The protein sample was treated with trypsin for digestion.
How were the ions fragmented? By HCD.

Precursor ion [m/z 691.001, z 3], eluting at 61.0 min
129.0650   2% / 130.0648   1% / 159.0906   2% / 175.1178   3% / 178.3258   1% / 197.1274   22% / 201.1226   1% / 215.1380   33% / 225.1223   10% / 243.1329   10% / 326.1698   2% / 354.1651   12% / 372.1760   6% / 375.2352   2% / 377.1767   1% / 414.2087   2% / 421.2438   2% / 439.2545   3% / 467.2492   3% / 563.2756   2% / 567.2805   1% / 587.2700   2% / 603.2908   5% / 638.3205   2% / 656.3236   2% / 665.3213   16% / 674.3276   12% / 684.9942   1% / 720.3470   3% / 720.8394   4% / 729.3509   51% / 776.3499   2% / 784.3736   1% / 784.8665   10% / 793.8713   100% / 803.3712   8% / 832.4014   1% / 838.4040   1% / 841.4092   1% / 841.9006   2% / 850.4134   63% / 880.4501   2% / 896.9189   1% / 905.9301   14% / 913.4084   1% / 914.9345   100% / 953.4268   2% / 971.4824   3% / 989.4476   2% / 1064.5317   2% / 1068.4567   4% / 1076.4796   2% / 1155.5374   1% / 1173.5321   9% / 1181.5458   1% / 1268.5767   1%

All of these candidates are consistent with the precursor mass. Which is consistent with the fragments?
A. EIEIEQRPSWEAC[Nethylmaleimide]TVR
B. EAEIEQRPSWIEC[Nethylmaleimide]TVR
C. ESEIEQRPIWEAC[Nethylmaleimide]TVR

EIEIEQRPSWEAC[Nethylmaleimide]TVR, option A. Matched b and y ions per candidate: 17 for A, 4 for B and 7 for C.

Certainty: firm
Matched peaks: 793.8713 [y12^2], 914.9345 [y14^2], 850.4134 [y13^2], 729.3509 [y11^2], 215.1380 [a2], 665.3213 [y10^2], 905.9301 [y14-18^2], 674.3276 [y5], 354.1651 [b3-18], 225.1223 [b2-18], 243.1329 [b2], 784.8665 [y12-18^2], 1173.5321 [y9], 803.3712 [y6], 372.1760 [b3], 603.2908 [y4], 720.8394 [y11-17^2], 467.2492 [b4-18], 175.1178 [y1], 720.3470 [y11-18^2], 971.4824 [y15^2], 880.4501 [b7-18], 587.2700 [y9^2], 159.0906 [imm. W], 841.9006 [y13-17^2], 989.4476 [y7], 1064.5317 [b9-18], 656.3236 [y5-18], 414.2087 [EQR internal], 375.2352 [y3], 1076.4796 [y8], 684.9942 [precursor-18^3], 201.1226 [TV internal], 567.2805 [y13^3], 841.4092 [y13-18^2]